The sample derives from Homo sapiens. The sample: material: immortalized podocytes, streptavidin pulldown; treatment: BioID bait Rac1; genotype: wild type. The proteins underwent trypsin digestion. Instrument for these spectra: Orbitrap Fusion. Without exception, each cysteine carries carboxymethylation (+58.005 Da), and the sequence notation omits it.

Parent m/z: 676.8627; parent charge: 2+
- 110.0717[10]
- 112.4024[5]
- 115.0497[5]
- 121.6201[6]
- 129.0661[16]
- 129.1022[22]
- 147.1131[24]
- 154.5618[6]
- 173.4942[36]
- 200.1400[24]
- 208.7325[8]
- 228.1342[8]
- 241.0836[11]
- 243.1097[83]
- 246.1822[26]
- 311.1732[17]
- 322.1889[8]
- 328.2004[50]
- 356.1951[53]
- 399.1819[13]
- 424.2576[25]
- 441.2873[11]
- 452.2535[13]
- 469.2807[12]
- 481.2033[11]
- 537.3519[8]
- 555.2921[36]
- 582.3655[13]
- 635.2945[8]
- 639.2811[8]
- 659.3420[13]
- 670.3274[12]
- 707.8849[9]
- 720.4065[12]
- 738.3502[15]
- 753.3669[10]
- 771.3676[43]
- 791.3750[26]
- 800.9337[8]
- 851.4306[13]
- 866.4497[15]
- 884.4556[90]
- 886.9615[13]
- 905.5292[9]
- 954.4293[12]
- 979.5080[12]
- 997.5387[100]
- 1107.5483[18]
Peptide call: GANILLTDHGDVK (confident)
PTMs: none
Monoisotopic mass: 1351.7096 Da
Precursor error: +0.9 ppm
Matched intensity: 68%
Protein: Mitogen-activated protein kinase kinase kinase kinase 5 (MAP4K5, Q9Y4K4)
Protein positions: 143-155
Taxon: Homo sapiens
Precursor neutral mass: 1351.711 Da
Order not fixed by the main ion series: G1-A2, H9-D11
What each peak is:
y9 997.5387
y8 884.4556
b3 243.1097
b4 356.1951
a4 328.2004
y7 771.3676
y5 555.2921
y2 246.1822
int NI-CO 200.1400
y1 147.1131
y1-H2O 129.1022
b11 1107.5483
b2 129.0661
y8-H2O 866.4497
b5-NH3 452.2535
b6 582.3655
y6 670.3274
b5 469.2807
a5 441.2873
imm H 110.0717
int NI 228.1342